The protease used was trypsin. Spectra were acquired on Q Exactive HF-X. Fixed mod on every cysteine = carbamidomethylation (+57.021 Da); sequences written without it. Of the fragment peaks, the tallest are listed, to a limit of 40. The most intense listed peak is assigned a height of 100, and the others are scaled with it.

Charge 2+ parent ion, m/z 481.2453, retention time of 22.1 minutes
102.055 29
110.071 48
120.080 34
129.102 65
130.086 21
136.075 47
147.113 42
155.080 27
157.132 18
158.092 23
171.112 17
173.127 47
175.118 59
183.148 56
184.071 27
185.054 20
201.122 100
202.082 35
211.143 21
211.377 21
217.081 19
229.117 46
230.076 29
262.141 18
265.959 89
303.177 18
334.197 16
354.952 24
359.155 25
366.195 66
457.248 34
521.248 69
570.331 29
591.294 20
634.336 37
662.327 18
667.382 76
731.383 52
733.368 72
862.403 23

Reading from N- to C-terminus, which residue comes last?
It is lysine (K).

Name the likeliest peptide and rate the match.
#1 VEAATDIDK (firm)

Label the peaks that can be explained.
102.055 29 Imm-E
110.071 48 ?
120.080 34 ?
129.102 65 y1-18
130.086 21 y1-17
136.075 47 ?
147.113 42 y1
155.080 27 ?
157.132 18 ?
158.092 23 ?
171.112 17 ?
173.127 47 ?
175.118 59 ?
183.148 56 ?
184.071 27 ?
185.054 20 ?
201.122 100 a2
202.082 35 ?
211.143 21 ?
211.377 21 ?
217.081 19 ?
229.117 46 b2
230.076 29 ?
262.141 18 y2
265.959 89 ?
303.177 18 ?
334.197 16 ?
354.952 24 ?
359.155 25 internal AATD
366.195 66 ?
457.248 34 ?
521.248 69 ?
570.331 29 ?
591.294 20 y5
634.336 37 ?
662.327 18 y6
667.382 76 ?
731.383 52 ?
733.368 72 y7
862.403 23 y8

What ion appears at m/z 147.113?
The peak at m/z 147.113 comes from y1, that is, the last residue (K), charge 1+.

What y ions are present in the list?
y1, y2, y5, y6, y7 and y8.

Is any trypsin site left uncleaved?
There are none.